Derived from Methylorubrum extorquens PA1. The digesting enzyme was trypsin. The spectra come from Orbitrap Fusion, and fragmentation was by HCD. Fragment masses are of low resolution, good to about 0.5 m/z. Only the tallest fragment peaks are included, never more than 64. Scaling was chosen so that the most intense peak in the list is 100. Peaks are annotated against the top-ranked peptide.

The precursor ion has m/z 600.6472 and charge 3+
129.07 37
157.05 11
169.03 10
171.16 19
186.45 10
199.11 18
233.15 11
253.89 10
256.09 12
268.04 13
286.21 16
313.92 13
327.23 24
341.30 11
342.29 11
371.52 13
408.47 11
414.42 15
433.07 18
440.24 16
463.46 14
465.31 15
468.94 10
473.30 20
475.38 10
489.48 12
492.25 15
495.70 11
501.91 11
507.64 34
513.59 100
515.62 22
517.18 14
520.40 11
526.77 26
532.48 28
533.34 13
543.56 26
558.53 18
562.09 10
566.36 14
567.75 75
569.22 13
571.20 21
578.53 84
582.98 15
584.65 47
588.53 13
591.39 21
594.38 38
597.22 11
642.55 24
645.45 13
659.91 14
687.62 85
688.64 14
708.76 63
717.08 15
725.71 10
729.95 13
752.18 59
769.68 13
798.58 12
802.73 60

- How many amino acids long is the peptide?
  A total of 17 residues.

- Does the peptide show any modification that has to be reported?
  Modifications to report: none.

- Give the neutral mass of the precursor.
  (m/z − 1.00728) × 3 = 1798.920 Da.

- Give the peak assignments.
  169.03,a2
327.23,y3-H2O
408.47,y8 2+
567.75,y16 3+
578.53,y11 2+
645.45,b6
659.91,y12 2+
687.62,y7
688.64,y7 iso1
708.76,y13 2+
752.18,y14 2+
802.73,y15 2+

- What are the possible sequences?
  VPTSPYPDQKPGTSGLR
How sure: 99%

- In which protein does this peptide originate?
  phosphoglucomutase (alpha-D-glucose-1,6-bisphosphate-dependent) (KEC54_16130, A0AAX3WD20), residues 6 to 22 (not unique: other genes encoding it, 1).

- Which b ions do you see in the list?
  b6.

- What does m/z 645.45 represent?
  The annotation at m/z 645.45 is b6, which stands for the first 6 residues (VPTSPY), charge 1+.